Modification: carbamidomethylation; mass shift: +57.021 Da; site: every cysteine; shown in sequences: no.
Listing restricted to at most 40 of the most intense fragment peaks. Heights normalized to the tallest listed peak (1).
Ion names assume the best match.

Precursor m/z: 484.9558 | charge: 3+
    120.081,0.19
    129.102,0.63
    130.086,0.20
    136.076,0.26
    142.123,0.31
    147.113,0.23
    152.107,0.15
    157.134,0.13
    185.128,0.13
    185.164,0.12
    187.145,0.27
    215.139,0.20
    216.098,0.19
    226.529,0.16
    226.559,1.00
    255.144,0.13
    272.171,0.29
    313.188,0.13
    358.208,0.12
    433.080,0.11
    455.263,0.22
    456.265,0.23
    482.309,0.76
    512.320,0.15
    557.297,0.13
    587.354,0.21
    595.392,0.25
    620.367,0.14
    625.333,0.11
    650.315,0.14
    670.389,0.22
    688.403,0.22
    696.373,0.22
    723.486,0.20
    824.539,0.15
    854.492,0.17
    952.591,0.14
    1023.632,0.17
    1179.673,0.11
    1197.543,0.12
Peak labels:
187.15	a2
215.14	b2
255.14	y2-NH3
272.17	y2
358.21	int QTK
482.31	y4
512.32	y9(2+)
595.39	y5
670.39	y12(2+)
723.49	y6
824.54	y7
952.59	y8
1023.63	y9
Sequence: LTTNAQTKLPIPR [99%]
Modifications: none; Formula: C64H113N19O19; Theoretical neutral mass: 1451.8460 Da; Precursor mass error: -0.3 ppm; Matched intensity: 34%; Bond coverage: 9 of 12; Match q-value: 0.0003; Stretches of unproven order: T3-N4, P10-I11, P12-R13

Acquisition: The sample derives from Fomitopsis pinicola. enzyme=trypsin. Data were collected on Orbitrap Exploris 480.